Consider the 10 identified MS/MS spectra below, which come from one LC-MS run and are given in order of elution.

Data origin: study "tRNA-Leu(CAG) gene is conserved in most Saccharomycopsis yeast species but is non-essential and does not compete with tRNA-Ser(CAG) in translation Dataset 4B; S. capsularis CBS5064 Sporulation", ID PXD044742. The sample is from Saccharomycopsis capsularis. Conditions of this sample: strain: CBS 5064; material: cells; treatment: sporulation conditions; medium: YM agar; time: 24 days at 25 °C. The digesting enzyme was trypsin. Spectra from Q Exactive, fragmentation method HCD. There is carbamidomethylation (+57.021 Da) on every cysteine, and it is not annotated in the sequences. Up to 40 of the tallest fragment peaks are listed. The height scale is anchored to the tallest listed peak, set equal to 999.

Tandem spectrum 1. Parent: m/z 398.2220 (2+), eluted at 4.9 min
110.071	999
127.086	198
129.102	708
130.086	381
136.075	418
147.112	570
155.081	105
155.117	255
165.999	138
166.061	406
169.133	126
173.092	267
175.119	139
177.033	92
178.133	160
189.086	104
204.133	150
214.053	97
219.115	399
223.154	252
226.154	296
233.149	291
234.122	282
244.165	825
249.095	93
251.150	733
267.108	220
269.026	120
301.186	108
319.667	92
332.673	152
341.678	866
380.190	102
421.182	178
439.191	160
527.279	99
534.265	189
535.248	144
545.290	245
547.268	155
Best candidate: LHEATPK
ID confidence: 0.99
Lower-ranked matches: none
From protein: Malic enzyme (DASC09_046180, A0AAV5QQU4)
Peaks accounted for:
110.071	999	H immonium
127.086	198	?
129.102	708	y1-18
130.086	381	y1-17
136.075	418	?
147.112	570	y1
155.081	105	internal AT-18
155.117	255	?
165.999	138	?
166.061	406	?
169.133	126	?
173.092	267	internal AT
175.119	139	?
177.033	92	?
178.133	160	?
189.086	104	?
204.133	150	?
214.053	97	?
219.115	399	?
223.154	252	a2
226.154	296	y2-18
233.149	291	?
234.122	282	?
244.165	825	y2
249.095	93	internal HE-18
251.150	733	b2
267.108	220	internal HE
269.026	120	?
301.186	108	?
319.667	92	?
332.673	152	y6-18^2
341.678	866	y6^2
380.190	102	b3
421.182	178	?
439.191	160	internal HEAT
527.279	99	y5-18
534.265	189	b5-18
535.248	144	?
545.290	245	y5
547.268	155	?

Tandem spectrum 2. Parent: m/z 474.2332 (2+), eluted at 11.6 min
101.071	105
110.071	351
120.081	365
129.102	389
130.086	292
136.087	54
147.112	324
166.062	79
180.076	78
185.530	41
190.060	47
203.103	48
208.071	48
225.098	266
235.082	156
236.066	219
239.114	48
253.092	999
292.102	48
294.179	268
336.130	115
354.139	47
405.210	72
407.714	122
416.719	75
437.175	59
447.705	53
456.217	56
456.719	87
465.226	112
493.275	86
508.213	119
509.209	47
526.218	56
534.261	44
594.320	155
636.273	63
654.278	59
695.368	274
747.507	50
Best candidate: DHTTAQFK
ID confidence: 0.99
Lower-ranked matches: none
From protein: NADH:ubiquinone oxidoreductase 30kDa subunit domain-containing protein (DASC09_026890, A0AAV5QKX6)
Peaks accounted for:
101.071	105	Q immonium
110.071	351	H immonium
120.081	365	F immonium
129.102	389	y1-18
130.086	292	y1-17
136.087	54	?
147.112	324	y1
166.062	79	?
180.076	78	?
185.530	41	?
190.060	47	?
203.103	48	internal TT
208.071	48	?
225.098	266	a2
235.082	156	b2-18
236.066	219	?
239.114	48	internal HT
253.092	999	b2
292.102	48	?
294.179	268	y2
336.130	115	b3-18
354.139	47	b3
405.210	72	y3-17
407.714	122	y7-18^2
416.719	75	y7^2
437.175	59	b4-18
447.705	53	?
456.217	56	?
456.719	87	?
465.226	112	precursor-18^2
493.275	86	y4
508.213	119	b5-18
509.209	47	?
526.218	56	b5
534.261	44	?
594.320	155	y5
636.273	63	b6-18
654.278	59	b6
695.368	274	y6
747.507	50	?

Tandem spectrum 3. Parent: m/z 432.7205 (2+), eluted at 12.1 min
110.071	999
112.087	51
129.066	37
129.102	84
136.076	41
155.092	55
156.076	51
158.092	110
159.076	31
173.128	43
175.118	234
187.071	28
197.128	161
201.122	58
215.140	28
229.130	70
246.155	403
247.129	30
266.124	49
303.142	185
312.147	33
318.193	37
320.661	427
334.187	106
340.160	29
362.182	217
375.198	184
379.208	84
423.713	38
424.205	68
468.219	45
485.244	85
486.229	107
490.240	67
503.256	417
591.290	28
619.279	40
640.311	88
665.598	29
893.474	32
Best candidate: [Gln->pyro-Glu]-QIHQEAR
ID confidence: 0.99
Lower-ranked matches: none
From protein: RRM domain-containing protein (DASC09_016050, A0AAV5QIS2)
Peaks accounted for:
110.071	999	H immonium
112.087	51	R-17 immonium
129.066	37	?
129.102	84	?
136.076	41	?
155.092	55	?
156.076	51	?
158.092	110	y1-17
159.076	31	?
173.128	43	?
175.118	234	y1
187.071	28	?
197.128	161	a2
201.122	58	?
215.140	28	?
229.130	70	y2-17
246.155	403	y2
247.129	30	?
266.124	49	internal HQ
303.142	185	?
312.147	33	y5-17^2
318.193	37	?
320.661	427	y5^2
334.187	106	a3
340.160	29	?
362.182	217	b3
375.198	184	y3
379.208	84	internal IHQ
423.713	38	precursor-18^2
424.205	68	precursor-17^2
468.219	45	?
485.244	85	y4-18
486.229	107	y4-17
490.240	67	b4
503.256	417	y4
591.290	28	a5
619.279	40	b5
640.311	88	y5
665.598	29	?
893.474	32	?

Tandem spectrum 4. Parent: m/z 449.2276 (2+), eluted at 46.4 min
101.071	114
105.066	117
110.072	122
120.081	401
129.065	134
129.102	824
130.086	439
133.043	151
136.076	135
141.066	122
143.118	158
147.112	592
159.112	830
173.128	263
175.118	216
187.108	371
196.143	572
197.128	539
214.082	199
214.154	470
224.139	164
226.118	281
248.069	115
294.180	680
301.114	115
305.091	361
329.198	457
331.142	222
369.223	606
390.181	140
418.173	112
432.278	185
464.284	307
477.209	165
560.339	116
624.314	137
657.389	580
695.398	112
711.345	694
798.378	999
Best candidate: VSSCGLFK
ID confidence: 0.99
Lower-ranked matches: none
From protein: Protein phosphatase 2A structural subunit (DASC09_000240, A0AAV5QED0)
Peaks accounted for:
101.071	114	?
105.066	117	?
110.072	122	?
120.081	401	F immonium
129.065	134	?
129.102	824	y1-18
130.086	439	y1-17
133.043	151	C(cam) immonium
136.076	135	?
141.066	122	?
143.118	158	?
147.112	592	y1
159.112	830	a2
173.128	263	?
175.118	216	?
187.108	371	b2
196.143	572	?
197.128	539	?
214.082	199	?
214.154	470	?
224.139	164	?
226.118	281	?
248.069	115	internal SC
294.180	680	y2
301.114	115	?
305.091	361	internal SCG
329.198	457	?
331.142	222	internal CGL
369.223	606	?
390.181	140	?
418.173	112	internal SCGL
432.278	185	?
464.284	307	y4
477.209	165	?
560.339	116	?
624.314	137	y5
657.389	580	?
695.398	112	?
711.345	694	y6
798.378	999	y7

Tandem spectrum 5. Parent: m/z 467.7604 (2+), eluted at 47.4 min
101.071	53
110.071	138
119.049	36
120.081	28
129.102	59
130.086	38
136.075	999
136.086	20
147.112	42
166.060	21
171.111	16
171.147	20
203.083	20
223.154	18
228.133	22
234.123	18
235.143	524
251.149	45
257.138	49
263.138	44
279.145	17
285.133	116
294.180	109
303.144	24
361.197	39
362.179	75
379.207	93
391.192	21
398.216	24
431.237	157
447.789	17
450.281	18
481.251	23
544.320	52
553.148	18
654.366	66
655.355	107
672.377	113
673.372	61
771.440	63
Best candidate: YVQIHFK
ID confidence: 0.99
Lower-ranked matches: none
From protein: Catalase (DASC09_003310, A0AAV5QE31)
Peaks accounted for:
101.071	53	Q immonium
110.071	138	H immonium
119.049	36	?
120.081	28	F immonium
129.102	59	y1-18
130.086	38	y1-17
136.075	999	Y immonium
136.086	20	?
147.112	42	y1
166.060	21	?
171.111	16	?
171.147	20	?
203.083	20	?
223.154	18	internal IH-28
228.133	22	internal VQ
234.123	18	?
235.143	524	a2
251.149	45	internal IH
257.138	49	internal HF-28
263.138	44	b2
279.145	17	?
285.133	116	internal HF
294.180	109	y2
303.144	24	?
361.197	39	?
362.179	75	?
379.207	93	internal QIH
391.192	21	b3
398.216	24	internal IHF
431.237	157	y3
447.789	17	?
450.281	18	?
481.251	23	?
544.320	52	y4
553.148	18	?
654.366	66	?
655.355	107	y5-17
672.377	113	y5
673.372	61	?
771.440	63	y6

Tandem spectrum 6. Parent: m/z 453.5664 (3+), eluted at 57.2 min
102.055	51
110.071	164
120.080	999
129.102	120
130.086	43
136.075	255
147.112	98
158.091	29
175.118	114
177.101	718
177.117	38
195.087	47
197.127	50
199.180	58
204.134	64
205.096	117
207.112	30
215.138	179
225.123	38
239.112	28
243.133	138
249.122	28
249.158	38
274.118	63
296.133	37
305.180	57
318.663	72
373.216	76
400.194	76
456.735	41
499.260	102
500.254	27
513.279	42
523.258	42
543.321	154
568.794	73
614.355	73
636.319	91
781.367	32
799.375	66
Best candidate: GFELLYHGHTGK
ID confidence: 0.99
Lower-ranked matches: none
From protein: DNA-directed RNA polymerase subunit beta (I6ZVJ0)
Peaks accounted for:
102.055	51	E immonium
110.071	164	H immonium
120.080	999	F immonium
129.102	120	y1-18
130.086	43	y1-17
136.075	255	Y immonium
147.112	98	y1
158.091	29	?
175.118	114	?
177.101	718	a2
177.117	38	?
195.087	47	internal HG
197.127	50	?
199.180	58	?
204.134	64	y2
205.096	117	b2
207.112	30	?
215.138	179	internal EL-28
225.123	38	internal EL-18
239.112	28	internal HT
243.133	138	internal EL
249.122	28	?
249.158	38	?
274.118	63	?
296.133	37	internal GHT
305.180	57	y3
318.663	72	y6^2
373.216	76	?
400.194	76	y7^2
456.735	41	y8^2
499.260	102	y5
500.254	27	?
513.279	42	y9^2
523.258	42	?
543.321	154	?
568.794	73	y10-18^2
614.355	73	?
636.319	91	y6
781.367	32	y7-18
799.375	66	y7

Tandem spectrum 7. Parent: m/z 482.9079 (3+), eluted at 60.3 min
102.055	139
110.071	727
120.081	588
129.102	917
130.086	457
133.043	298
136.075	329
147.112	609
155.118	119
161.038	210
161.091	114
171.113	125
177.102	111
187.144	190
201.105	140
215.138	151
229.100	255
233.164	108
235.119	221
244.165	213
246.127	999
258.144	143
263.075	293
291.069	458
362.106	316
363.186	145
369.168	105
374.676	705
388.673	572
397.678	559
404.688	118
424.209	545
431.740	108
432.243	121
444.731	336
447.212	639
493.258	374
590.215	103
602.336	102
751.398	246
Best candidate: CITSPHFQISEK
ID confidence: 0.90
Lower-ranked matches: none
From protein: Serine/threonine-protein phosphatase 2A 56 kDa regulatory subunit (DASC09_013660, A0AAV5QH59)
Peaks accounted for:
102.055	139	E immonium
110.071	727	H immonium
120.081	588	F immonium
129.102	917	y1-18
130.086	457	y1-17
133.043	298	a1
136.075	329	?
147.112	609	y1
155.118	119	?
161.038	210	?
161.091	114	?
171.113	125	?
177.102	111	?
187.144	190	?
201.105	140	?
215.138	151	?
229.100	255	?
233.164	108	?
235.119	221	?
244.165	213	?
246.127	999	a2
258.144	143	y2-18
263.075	293	?
291.069	458	?
362.106	316	?
363.186	145	y3
369.168	105	?
374.676	705	?
388.673	572	?
397.678	559	?
404.688	118	?
424.209	545	?
431.740	108	?
432.243	121	?
444.731	336	y7^2
447.212	639	?
493.258	374	y8^2
590.215	103	?
602.336	102	?
751.398	246	y6

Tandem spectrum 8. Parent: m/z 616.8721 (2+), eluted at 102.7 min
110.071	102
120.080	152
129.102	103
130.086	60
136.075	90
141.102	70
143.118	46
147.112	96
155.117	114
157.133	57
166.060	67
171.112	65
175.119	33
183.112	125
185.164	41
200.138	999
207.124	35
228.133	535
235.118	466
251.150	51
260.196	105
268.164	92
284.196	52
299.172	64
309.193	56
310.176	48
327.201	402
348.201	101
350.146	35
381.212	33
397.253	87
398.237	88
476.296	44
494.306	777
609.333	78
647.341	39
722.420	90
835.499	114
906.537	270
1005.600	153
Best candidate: NLVAIIDPHIK
ID confidence: 0.99
Lower-ranked matches: none
From protein: Glucosidase II subunit alpha (DASC09_049360, A0AAV5QSW3)
Peaks accounted for:
110.071	102	H immonium
120.080	152	?
129.102	103	y1-18
130.086	60	y1-17
136.075	90	?
141.102	70	?
143.118	46	internal VA-28
147.112	96	y1
155.117	114	?
157.133	57	?
166.060	67	?
171.112	65	internal VA
175.119	33	?
183.112	125	?
185.164	41	?
200.138	999	a2
207.124	35	internal PH-28
228.133	535	b2
235.118	466	internal PH
251.150	51	internal HI
260.196	105	y2
268.164	92	?
284.196	52	internal LVA
299.172	64	?
309.193	56	b3-18
310.176	48	b3-17
327.201	402	b3
348.201	101	internal PHI
350.146	35	internal DPH
381.212	33	b4-17
397.253	87	y3
398.237	88	b4
476.296	44	y4-18
494.306	777	y4
609.333	78	y5
647.341	39	?
722.420	90	y6
835.499	114	y7
906.537	270	y8
1005.600	153	y9

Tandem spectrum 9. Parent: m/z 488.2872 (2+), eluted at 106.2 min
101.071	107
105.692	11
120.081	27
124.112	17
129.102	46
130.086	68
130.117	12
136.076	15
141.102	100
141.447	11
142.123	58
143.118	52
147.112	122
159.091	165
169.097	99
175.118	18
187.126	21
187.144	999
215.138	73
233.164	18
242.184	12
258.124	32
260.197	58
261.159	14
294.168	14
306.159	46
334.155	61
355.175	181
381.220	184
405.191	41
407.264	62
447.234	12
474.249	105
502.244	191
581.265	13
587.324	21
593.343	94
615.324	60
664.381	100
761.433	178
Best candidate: TIPAWFIK
ID confidence: 0.99
Lower-ranked matches: none
From protein: Isoleucine--tRNA ligase, cytoplasmic (DASC09_033390, A0AAV5QNI8)
Peaks accounted for:
101.071	107	?
105.692	11	?
120.081	27	F immonium
124.112	17	?
129.102	46	y1-18
130.086	68	y1-17
130.117	12	?
136.076	15	?
141.102	100	internal PA-28
141.447	11	?
142.123	58	?
143.118	52	?
147.112	122	y1
159.091	165	W immonium
169.097	99	internal PA
175.118	18	?
187.126	21	?
187.144	999	a2
215.138	73	b2
233.164	18	internal FI-28
242.184	12	y2-18
258.124	32	internal AW
260.197	58	y2
261.159	14	internal FI
294.168	14	?
306.159	46	internal WF-28
334.155	61	internal WF
355.175	181	internal PAW
381.220	184	y6^2
405.191	41	internal AWF
407.264	62	y3
447.234	12	?
474.249	105	?
502.244	191	internal PAWF
581.265	13	?
587.324	21	?
593.343	94	y4
615.324	60	internal PAWFI
664.381	100	y5
761.433	178	y6

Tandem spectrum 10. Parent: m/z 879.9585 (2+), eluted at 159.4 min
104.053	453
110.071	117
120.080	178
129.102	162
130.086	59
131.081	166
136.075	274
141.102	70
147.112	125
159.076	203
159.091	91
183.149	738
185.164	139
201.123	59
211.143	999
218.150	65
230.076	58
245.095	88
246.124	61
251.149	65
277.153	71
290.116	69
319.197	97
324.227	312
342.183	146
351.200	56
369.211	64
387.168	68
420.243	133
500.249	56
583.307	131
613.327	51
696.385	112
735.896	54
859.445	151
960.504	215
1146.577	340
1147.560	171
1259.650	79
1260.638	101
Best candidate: SAMPLIWTYLYTTAK
ID confidence: 0.99
Lower-ranked matches: none
From protein: Protein-serine/threonine kinase (DASC09_027980, A0AAV5QMT5)
Peaks accounted for:
104.053	453	M immonium
110.071	117	?
120.080	178	?
129.102	162	y1-18
130.086	59	y1-17
131.081	166	a2
136.075	274	Y immonium
141.102	70	?
147.112	125	y1
159.076	203	b2
159.091	91	W immonium
183.149	738	internal PL-28
185.164	139	?
201.123	59	y2-17
211.143	999	internal PL
218.150	65	y2
230.076	58	?
245.095	88	?
246.124	61	?
251.149	65	?
277.153	71	internal YL
290.116	69	b3
319.197	97	y3
324.227	312	internal PLI
342.183	146	internal MPL
351.200	56	?
369.211	64	?
387.168	68	b4
420.243	133	y4
500.249	56	b5
583.307	131	y5
613.327	51	b6
696.385	112	y6
735.896	54	?
859.445	151	y7
960.504	215	y8
1146.577	340	y9
1147.560	171	?
1259.650	79	y10
1260.638	101	?